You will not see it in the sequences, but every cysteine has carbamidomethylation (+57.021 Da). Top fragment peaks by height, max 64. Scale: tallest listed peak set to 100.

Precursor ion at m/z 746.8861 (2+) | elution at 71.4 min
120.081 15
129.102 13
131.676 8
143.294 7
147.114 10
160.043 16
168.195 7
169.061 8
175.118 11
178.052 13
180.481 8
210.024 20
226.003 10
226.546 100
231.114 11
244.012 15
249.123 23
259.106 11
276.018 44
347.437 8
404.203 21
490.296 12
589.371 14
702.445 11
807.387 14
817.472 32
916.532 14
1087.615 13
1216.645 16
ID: EFEGNVDIVLTTR
Conf.: near certain
Not ruled out: none
Backbone bonds with an ion: 8 of 12
Annotated peaks: 120.081 imm(F) | 175.118 y1 | 249.123 a2 | 259.106 b2-H2O | 490.296 y4 | 589.371 y5 | 702.445 y6 | 817.472 y7 | 916.532 y8 | 1087.615 y10 | 1216.645 y11

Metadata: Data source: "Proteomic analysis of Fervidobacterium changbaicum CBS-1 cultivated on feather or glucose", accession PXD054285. Biological source: Fervidobacterium changbaicum. Comparative shotgun proteomics of the thermophilic bacterium Fervidobacterium changbaicum CBS-1 grown anaerobically on chicken feather or glucose as sole carbon source. Cellular proteome and exoproteome were analysed to find enzymes involved in feather keratin degradation. Sample conditions: strain: CBS-1; genome: CP026721. Protease used: trypsin. Mass spectrometer: Orbitrap Exploris 480.